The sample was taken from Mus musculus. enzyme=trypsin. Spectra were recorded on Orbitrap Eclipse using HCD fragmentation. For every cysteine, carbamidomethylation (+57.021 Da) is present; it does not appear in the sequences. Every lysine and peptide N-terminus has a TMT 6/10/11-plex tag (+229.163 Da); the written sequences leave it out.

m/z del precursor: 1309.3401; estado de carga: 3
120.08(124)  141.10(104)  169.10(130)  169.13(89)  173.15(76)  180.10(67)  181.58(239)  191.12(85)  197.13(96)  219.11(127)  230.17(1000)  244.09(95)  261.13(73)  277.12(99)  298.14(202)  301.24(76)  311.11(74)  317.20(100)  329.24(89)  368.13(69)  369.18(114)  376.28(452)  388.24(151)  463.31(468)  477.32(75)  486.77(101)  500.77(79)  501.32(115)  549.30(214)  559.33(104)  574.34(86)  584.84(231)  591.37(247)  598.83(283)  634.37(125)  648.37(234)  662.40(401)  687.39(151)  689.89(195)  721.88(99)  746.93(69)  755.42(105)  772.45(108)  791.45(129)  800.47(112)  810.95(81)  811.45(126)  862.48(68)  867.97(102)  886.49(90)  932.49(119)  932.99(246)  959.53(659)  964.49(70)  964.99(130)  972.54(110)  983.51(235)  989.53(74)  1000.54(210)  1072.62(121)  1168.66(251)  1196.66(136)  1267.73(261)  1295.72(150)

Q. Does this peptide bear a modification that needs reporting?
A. Yes, the peptide bears oxidation on M11 and oxidation on M17.

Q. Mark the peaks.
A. F immonium at 120.08, int PA-CO at 141.10, int PA at 169.10, int PV-CO at 169.13, int AF-CO at 191.12, int PV at 197.13, int AF at 219.11, tag ion at 230.17, int EN at 244.09, int M(ox)L at 261.13, int FE at 277.12, int PAE at 298.14, int M(ox)Y at 311.11, b_1 at 317.20, int M(ox)YG at 368.13, int PAEA at 369.18, y_1 at 376.28, b_2 at 388.24, y_2 at 463.31, b_7 2+ at 500.77, b_3 at 501.32, b_8 2+ at 549.30, y_3-NH3 at 574.34, y_3 at 591.37, b_9 2+ at 598.83, b_10 2+ at 648.37, y_4 at 662.40, b_11 2+ at 721.88, b_5-NH3 at 755.42, b_5 at 772.45, y_5 at 791.45, y_6 at 862.48, b_6 at 886.49, y_7 at 959.53, b_15 2+ at 964.49, b_15 2+ iso1 at 964.99, a_7 at 972.54, b_7-NH3 at 983.51, b_7 at 1000.54, y_8 at 1072.62, a_9 at 1168.66, b_9 at 1196.66, a_10 at 1267.73, b_10 at 1295.72

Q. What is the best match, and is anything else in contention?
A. SAIRDNNPVVM(ox)LENELM(ox)YGVAFELPAEAQSK
Confidence: confident

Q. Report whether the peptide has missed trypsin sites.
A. The peptide has 1, after R4.

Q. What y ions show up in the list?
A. y1, y2, y3, y4, y5, y6, y7 and y8.

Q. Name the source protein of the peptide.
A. Pyruvate dehydrogenase E1 component subunit beta, mitochondrial (Pdhb, Q9D051), residues 189 to 219.

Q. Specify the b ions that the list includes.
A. b1, b2, b3, b5, b6, b7, b8, b9, b10, b11 and b15.